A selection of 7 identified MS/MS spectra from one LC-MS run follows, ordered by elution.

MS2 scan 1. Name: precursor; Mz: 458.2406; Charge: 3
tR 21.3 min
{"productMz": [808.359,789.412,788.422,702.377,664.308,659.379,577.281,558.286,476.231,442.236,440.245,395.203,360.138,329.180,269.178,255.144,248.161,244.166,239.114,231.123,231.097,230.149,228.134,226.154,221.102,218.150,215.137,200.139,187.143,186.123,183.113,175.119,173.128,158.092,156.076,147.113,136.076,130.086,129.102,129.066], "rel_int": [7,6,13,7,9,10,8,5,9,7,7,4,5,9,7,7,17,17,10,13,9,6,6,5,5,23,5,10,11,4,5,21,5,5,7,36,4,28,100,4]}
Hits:
1) VKHTVGSSTEEAK - 0.99
Ions assigned:
ion	m/z
y1-H2O+	129.102
y1-NH3+	130.086
y1+	147.113
y2-H2O+	200.139
y2+	218.150
y3-H2O+	329.180
int TEE	360.138
int HTVG	395.203
b9-H2O++	440.245
y4+	476.231
y5+	577.281
y6+	664.308
y8+	808.359

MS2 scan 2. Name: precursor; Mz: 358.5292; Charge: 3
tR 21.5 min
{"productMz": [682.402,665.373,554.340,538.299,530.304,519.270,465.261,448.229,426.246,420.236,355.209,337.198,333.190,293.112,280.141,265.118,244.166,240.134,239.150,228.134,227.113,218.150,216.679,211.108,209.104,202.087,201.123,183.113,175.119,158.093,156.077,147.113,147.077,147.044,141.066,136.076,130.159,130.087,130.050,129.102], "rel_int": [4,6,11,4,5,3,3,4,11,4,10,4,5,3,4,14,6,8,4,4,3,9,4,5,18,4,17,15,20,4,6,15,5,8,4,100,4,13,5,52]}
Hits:
1) YEVQKAHAK - 0.99
Ions assigned:
ion	m/z
y1-H2O+	129.102
y1-NH3+	130.087
imm(Y)	136.076
y1+	147.113
y2-NH3+	201.123
int AH	209.104
y2+	218.150
int VQ	228.134
a2+	265.118
int AHA	280.141
b2+	293.112
y6-NH3++	333.190
y3-H2O+	337.198
y3+	355.209
y4+	426.246
y5+	554.340
y6-NH3+	665.373
y6+	682.402

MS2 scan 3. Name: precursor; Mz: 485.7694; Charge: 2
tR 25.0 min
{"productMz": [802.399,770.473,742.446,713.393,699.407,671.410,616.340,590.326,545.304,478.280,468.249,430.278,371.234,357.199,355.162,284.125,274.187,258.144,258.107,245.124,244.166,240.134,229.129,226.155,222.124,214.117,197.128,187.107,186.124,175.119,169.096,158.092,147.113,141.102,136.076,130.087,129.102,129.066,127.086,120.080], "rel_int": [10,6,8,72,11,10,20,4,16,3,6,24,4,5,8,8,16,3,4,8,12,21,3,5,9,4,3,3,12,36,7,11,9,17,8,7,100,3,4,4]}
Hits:
1) EKPADALAR - 0.99
Ions assigned:
ion	m/z
int PA-CO	141.102
y1-NH3+	158.092
int PA	169.096
y1+	175.119
int KP	226.155
y2-NH3+	229.129
b2-H2O+	240.134
int ADA	258.107
b2+	258.144
int PAD	284.125
int PADA	355.162
y7++	357.199
y4+	430.278
y5+	545.304
y6+	616.340
y7+	713.393

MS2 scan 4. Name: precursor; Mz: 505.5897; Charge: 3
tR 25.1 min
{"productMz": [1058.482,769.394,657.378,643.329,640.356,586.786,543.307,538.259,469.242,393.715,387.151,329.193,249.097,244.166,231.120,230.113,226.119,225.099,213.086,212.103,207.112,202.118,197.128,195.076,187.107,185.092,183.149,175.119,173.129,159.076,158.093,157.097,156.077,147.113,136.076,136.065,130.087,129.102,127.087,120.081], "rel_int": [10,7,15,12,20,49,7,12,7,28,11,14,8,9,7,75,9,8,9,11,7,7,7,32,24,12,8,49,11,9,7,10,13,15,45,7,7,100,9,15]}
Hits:
1) TQLPSSDEPQTRR - 0.99
Ions assigned:
ion	m/z
int PS-CO	157.097
y1-NH3+	158.093
y1+	175.119
int PS	185.092
a2+	202.118
b2-H2O+	212.103
b2-NH3+	213.086
int PQ	226.119
b2+	230.113
y5++	329.193
int PSSD	387.151
y6++	393.715
y9++	538.259
y10++	586.786
y5-NH3+	640.356
y11++	643.329
y5+	657.378
y6-NH3+	769.394
y9-NH3+	1058.482

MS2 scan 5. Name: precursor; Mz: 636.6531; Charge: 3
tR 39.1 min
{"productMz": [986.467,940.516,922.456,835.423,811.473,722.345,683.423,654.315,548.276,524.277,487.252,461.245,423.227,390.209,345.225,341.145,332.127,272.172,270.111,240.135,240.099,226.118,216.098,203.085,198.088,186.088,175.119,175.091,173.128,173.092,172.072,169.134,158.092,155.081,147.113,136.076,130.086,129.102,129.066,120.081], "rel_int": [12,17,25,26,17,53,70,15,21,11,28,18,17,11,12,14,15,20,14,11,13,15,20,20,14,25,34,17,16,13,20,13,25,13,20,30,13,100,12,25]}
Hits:
1) NAATQSVSQVSLSSSAASGR - 0.90
Ions assigned:
ion	m/z
a2+	158.092
y1+	175.119
b2+	186.088
int ASG-H2O	198.088
int ASG	216.098
b3-NH3+	240.099
b4-NH3+	341.145
y4+	390.209
y5+	461.245
y6+	548.276
b7-H2O+	654.315
y8+	722.345
y9+	835.423
y10+	922.456

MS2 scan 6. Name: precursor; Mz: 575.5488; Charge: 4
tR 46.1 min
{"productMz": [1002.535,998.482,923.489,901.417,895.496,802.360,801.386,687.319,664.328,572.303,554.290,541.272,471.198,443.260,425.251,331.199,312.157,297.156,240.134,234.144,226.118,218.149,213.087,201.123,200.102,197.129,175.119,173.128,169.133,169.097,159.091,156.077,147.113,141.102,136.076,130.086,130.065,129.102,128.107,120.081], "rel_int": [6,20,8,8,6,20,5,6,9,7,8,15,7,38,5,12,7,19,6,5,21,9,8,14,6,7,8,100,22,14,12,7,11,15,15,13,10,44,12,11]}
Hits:
1) TVPAQKAQKWYPVDDEPQAK - 0.90
Ions assigned:
ion	m/z
y1-H2O+	129.102
y1-NH3+	130.086
imm(Y)	136.076
int PA-CO	141.102
y1+	147.113
imm(W)	159.091
int PA	169.097
int VP-CO	169.133
a2+	173.128
int VP	197.129
int AQ	200.102
b2+	201.123
y2+	218.149
int PQ	226.118
int PAQ	297.156
int PVD	312.157
y4-H2O+	425.251
y4+	443.260
y5-H2O+	554.290
y5+	572.303
y6+	687.319
y7+	802.360
y8+	901.417
y9+	998.482

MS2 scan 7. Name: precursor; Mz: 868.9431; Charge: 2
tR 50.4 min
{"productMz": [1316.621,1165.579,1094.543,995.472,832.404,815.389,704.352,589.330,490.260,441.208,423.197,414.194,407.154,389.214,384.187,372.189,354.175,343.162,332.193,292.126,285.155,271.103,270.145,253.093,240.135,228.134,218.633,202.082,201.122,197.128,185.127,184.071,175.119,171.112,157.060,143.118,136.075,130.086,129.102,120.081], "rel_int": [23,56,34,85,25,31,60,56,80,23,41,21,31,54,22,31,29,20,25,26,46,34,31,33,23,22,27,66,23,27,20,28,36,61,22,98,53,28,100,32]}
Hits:
1) GINSSIAVYQDVTGNAK - 0.99
Ions assigned:
ion	m/z
y1-H2O+	129.102
y1-NH3+	130.086
imm(Y)	136.075
a2+	143.118
b2+	171.112
int NS-H2O	184.071
int IA	185.127
y2-NH3+	201.122
int NS	202.082
int IN	228.134
b3+	285.155
int YQ	292.126
y3+	332.193
int QDV	343.162
b4-H2O+	354.175
b4+	372.189
y4+	389.214
int YQD	407.154
b5-H2O+	441.208
y5+	490.260
y6+	589.330
y7+	704.352
y8-NH3+	815.389
y8+	832.404
y9+	995.472
y10+	1094.543
y11+	1165.579

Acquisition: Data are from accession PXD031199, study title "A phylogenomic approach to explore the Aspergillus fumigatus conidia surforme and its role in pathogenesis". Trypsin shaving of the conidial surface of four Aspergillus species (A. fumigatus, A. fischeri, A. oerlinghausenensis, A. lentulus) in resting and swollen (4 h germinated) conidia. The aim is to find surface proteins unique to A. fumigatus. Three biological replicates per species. The sample: material: conidial surface peptides (trypsin shaving); medium: potato dextrose agar. The digestion used trypsin. Mass spectrometer: Q Exactive HF.